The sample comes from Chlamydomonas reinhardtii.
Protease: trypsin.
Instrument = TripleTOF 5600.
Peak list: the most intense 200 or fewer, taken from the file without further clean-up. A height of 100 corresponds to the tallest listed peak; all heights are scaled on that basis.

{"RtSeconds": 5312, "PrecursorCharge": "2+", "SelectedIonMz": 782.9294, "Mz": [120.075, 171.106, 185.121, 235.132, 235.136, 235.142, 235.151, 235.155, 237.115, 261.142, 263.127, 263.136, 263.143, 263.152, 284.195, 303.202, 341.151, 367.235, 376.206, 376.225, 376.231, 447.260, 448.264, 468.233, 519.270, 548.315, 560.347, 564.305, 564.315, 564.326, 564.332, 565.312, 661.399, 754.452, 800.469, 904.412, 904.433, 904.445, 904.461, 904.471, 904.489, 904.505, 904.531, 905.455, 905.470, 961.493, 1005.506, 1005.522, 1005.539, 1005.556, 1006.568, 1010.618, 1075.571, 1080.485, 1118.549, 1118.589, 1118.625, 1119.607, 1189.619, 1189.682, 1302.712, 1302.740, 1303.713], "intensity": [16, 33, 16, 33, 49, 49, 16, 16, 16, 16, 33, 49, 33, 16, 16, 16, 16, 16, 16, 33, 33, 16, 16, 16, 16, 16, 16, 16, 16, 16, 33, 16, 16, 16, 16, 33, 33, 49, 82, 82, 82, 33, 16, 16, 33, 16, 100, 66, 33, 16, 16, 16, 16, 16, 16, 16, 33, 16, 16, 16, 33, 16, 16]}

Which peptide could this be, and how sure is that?
1) YVLALTPQDFLER (99%)

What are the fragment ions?
y4 at 564.315, y7 at 904.445, y8 at 1005.506, y9 at 1118.589, y10 at 1189.619, y11 at 1302.712, b2 at 263.136, b3 at 376.225, b4 at 447.260, b5 at 560.347, b6 at 661.399, a2 at 235.142, y11 13C at 1303.713

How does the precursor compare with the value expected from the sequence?
Against the calculated m/z of 782.9221, the error is +9.3 ppm.

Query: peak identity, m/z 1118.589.
The ion y9 gives the peak at m/z 1118.589; it corresponds to the last 9 residues (LTPQDFLER), charge 1+.